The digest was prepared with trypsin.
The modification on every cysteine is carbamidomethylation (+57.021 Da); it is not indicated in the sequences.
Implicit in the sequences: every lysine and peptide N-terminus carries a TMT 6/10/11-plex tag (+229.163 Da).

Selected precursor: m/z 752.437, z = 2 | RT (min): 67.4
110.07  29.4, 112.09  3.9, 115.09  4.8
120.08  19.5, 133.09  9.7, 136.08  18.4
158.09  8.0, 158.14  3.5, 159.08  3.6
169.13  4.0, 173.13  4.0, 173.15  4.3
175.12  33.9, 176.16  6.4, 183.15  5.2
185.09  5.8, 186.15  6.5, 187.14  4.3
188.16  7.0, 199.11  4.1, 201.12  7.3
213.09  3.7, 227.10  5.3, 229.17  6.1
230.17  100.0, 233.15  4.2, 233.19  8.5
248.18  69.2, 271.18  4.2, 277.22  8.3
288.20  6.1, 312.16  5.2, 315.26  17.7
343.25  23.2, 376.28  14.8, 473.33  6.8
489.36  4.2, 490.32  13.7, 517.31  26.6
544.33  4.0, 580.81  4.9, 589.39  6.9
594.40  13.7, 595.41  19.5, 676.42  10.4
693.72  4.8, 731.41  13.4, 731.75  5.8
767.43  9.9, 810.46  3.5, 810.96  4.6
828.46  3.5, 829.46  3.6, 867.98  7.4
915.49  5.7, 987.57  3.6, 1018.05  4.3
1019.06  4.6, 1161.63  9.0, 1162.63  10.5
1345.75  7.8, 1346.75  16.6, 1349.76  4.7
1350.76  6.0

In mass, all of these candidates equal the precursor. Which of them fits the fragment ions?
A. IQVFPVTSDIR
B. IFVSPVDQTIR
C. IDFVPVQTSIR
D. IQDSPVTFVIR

IFVSPVDQTIR (B).

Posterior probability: 99%
Explained peaks:
Imm-R-NH3: 112.09
Imm-F: 120.08
y1-NH3: 158.09
y1: 175.12
cleaved tag: 230.17
y2-NH3: 271.18
y2: 288.20
PVD internal: 312.16
a1: 315.26
b1: 343.25
b2: 490.32
y4: 517.31
b3: 589.39
b4: 676.42
y7: 828.46
y7 iso1: 829.46
y8: 915.49
b7: 987.57
y10: 1161.63
y10 iso1: 1162.63